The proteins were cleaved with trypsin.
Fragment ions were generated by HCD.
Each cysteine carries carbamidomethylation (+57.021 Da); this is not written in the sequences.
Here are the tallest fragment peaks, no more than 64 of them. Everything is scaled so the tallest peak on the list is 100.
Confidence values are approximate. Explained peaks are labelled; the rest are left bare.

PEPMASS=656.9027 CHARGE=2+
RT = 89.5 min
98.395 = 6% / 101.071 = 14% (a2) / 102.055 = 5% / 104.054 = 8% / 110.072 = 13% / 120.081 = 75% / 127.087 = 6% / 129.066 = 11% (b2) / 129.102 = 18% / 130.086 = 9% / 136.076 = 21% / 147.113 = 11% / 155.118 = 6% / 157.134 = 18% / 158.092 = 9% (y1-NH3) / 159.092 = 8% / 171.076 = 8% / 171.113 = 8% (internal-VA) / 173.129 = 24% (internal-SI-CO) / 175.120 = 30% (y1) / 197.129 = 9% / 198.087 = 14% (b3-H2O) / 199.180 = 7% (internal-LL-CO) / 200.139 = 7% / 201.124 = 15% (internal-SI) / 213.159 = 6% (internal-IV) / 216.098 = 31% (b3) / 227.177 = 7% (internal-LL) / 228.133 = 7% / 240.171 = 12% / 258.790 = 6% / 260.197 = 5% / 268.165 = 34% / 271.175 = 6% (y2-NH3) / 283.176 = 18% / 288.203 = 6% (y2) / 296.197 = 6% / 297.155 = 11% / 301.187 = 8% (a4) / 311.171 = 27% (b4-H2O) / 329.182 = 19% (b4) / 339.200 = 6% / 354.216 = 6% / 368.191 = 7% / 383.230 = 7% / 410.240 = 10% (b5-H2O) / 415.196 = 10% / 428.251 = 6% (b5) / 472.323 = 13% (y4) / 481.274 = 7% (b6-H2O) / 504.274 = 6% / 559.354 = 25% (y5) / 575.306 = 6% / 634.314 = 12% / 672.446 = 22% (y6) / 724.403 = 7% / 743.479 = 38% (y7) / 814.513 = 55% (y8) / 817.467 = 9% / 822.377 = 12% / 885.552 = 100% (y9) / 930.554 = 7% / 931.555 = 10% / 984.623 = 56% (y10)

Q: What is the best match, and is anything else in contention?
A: GASIVAAAISALLR (confidence 0.99)

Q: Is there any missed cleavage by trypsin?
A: Missed cleavages: none.